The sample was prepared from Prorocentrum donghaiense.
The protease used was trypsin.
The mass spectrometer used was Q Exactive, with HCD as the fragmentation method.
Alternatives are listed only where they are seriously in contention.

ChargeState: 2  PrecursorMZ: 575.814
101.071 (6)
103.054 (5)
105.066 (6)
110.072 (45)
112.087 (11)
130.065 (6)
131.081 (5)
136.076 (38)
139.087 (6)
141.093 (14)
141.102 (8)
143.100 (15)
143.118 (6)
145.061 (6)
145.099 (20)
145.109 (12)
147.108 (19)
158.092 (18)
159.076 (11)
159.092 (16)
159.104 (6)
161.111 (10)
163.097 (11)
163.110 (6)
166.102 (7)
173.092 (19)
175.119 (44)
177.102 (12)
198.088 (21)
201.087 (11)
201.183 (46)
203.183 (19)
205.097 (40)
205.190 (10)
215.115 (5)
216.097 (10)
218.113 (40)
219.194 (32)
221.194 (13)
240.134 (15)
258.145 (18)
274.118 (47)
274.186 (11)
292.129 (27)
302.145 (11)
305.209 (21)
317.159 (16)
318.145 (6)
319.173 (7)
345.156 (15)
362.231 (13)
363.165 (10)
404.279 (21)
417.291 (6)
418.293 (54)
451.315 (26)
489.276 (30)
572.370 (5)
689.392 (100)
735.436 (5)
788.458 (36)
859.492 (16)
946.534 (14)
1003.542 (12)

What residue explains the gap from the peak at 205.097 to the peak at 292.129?
Observed difference: 87.032. Matching residue: serine (S). Residue mass: 87.032.

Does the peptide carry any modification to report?
No, nothing to report.

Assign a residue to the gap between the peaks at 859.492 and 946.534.
It works out to 87.042, which fits serine (S) (residue mass 87.032).

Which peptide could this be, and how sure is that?
FGSAVLSGLSGR
Certainty: near certain

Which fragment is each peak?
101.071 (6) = none
103.054 (5) = none
105.066 (6) = none
110.072 (45) = none
112.087 (11) = Imm-R-NH3
130.065 (6) = none
131.081 (5) = none
136.076 (38) = none
139.087 (6) = none
141.093 (14) = none
141.102 (8) = none
143.100 (15) = none
143.118 (6) = none
145.061 (6) = none
145.099 (20) = none
145.109 (12) = none
147.108 (19) = none
158.092 (18) = y1-NH3
159.076 (11) = none
159.092 (16) = none
159.104 (6) = none
161.111 (10) = none
163.097 (11) = none
163.110 (6) = none
166.102 (7) = none
173.092 (19) = none
175.119 (44) = y1
177.102 (12) = a2
198.088 (21) = int(GSA-H2O)
201.087 (11) = none
201.183 (46) = none
203.183 (19) = none
205.097 (40) = b2
205.190 (10) = none
215.115 (5) = y2-NH3
216.097 (10) = int(GSA)
218.113 (40) = none
219.194 (32) = none
221.194 (13) = none
240.134 (15) = int(SAV-H2O)
258.145 (18) = int(SAV)
274.118 (47) = b3-H2O
274.186 (11) = none
292.129 (27) = b3
302.145 (11) = y3-NH3
305.209 (21) = none
317.159 (16) = none
318.145 (6) = none
319.173 (7) = y3
345.156 (15) = b4-H2O
362.231 (13) = none
363.165 (10) = b4
404.279 (21) = none
417.291 (6) = none
418.293 (54) = none
451.315 (26) = none
489.276 (30) = y5
572.370 (5) = none
689.392 (100) = y7
735.436 (5) = none
788.458 (36) = y8
859.492 (16) = y9
946.534 (14) = y10
1003.542 (12) = y11

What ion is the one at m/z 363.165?
That peak, m/z 363.165, is b4: the first 4 residues (FGSA), charge 1+.

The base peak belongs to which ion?
That peak, m/z 689.392, is y7: the last 7 residues (LSGLSGR), charge 1+.